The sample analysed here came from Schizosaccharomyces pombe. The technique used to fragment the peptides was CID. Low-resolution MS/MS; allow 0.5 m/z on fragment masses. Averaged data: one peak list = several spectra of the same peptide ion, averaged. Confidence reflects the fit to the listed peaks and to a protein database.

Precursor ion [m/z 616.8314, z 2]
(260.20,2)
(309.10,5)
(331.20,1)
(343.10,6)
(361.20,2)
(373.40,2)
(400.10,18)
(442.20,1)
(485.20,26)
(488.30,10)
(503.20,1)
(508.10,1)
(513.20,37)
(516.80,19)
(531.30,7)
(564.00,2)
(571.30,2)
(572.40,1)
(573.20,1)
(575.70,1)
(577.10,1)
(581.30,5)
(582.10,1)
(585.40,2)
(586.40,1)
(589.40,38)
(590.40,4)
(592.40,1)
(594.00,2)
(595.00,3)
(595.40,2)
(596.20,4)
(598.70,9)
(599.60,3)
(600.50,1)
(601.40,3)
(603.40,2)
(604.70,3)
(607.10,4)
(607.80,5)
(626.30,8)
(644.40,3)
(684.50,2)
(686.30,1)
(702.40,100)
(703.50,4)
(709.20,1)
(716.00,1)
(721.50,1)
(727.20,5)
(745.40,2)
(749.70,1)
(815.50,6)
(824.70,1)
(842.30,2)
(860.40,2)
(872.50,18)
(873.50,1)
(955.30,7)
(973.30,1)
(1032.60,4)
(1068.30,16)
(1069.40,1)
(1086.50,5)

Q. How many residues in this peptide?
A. 11 amino acid residues.

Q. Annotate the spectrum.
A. 343.10 b3-18, 361.20 b3, 400.10 b4-18, 488.30 y4, 513.20 b5-18, 516.80 y9^2+, 531.30 b5, 589.40 y5, 590.40 y5 13C, 607.80 precursor-18^2+, 626.30 b6-18, 644.40 b6, 702.40 y6, 703.50 y6 13C, 745.40 b7, 815.50 y7, 842.30 b8-18, 872.50 y8, 873.50 y8 13C, 1032.60 y9, 1086.50 b10

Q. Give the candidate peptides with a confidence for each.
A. EAC[Carbamidomethyl]GIITDLIK
Reliability: near certain

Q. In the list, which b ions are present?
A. b3, b5, b6, b7 and b10.

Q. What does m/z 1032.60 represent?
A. Peak at m/z 1032.60, assigned y9: the last 9 residues (CGIITDLIK), charge 1+.

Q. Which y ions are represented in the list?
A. y4, y5, y6, y7, y8 and y9.

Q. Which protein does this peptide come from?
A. RuvB-like helicase 1 (rvb1, Q9C0X6), residues 48 to 58.